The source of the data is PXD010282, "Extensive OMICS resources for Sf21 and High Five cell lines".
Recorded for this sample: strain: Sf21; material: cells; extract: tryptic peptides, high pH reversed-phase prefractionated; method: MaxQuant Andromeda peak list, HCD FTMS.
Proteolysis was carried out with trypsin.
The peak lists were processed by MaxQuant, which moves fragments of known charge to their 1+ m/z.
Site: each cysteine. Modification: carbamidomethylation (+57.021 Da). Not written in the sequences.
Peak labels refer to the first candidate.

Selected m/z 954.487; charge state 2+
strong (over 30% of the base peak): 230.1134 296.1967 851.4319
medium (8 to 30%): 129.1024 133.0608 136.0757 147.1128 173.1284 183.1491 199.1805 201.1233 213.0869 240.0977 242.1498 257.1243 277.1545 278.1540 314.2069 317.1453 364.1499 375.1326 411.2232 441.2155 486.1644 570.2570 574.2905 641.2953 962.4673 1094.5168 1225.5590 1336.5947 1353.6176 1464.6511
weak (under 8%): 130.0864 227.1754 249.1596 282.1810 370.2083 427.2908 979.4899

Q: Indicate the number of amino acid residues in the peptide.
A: 16 amino acid residues.

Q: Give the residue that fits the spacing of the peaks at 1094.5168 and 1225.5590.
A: The step is 131.0422; methionine (M) has residue mass 131.0405 and matches it.

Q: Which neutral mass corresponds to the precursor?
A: The expression (m/z − 1.00728) × 2 evaluates to 1906.959 Da.

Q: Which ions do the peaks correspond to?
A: y1 +K 147.1128; y2 +M 278.1540; y3 +Y 441.2155; y4 +E 570.2570; y5 +A 641.2953; y7 +PI 851.4319; y8 +Q 979.4899; y9 +D 1094.5168; y10 +M 1225.5590; y11 +Q 1353.6176; b2 +LS 201.1233; b3 +I 314.2069; b4 +L 427.2908; y1-H2O 129.1024; y1-NH3 130.0864; y8-NH3 962.4673; y11-NH3 1336.5947; y12-NH3 1464.6511; b3-H2O 296.1967; a2 173.1284; internal IL-CO 199.1805; internal IL 227.1754; internal LQ 242.1498; internal QQ 257.1243; internal PIA 282.1810; internal AEY 364.1499; internal LQQ 370.2083; internal QMD 375.1326; internal PIAE 411.2232; internal PIAEY 574.2905; immonium Y 136.0757

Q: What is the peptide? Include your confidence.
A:
1) LSILQQMDQPIAEYMK (prob. 0.99)

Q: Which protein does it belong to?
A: Presequence protease, mitochondrial (SFRICE_041661, A0A2H1W6R8, Spodoptera frugiperda), residues 929 to 944 (not unique: other genes encoding it, 3).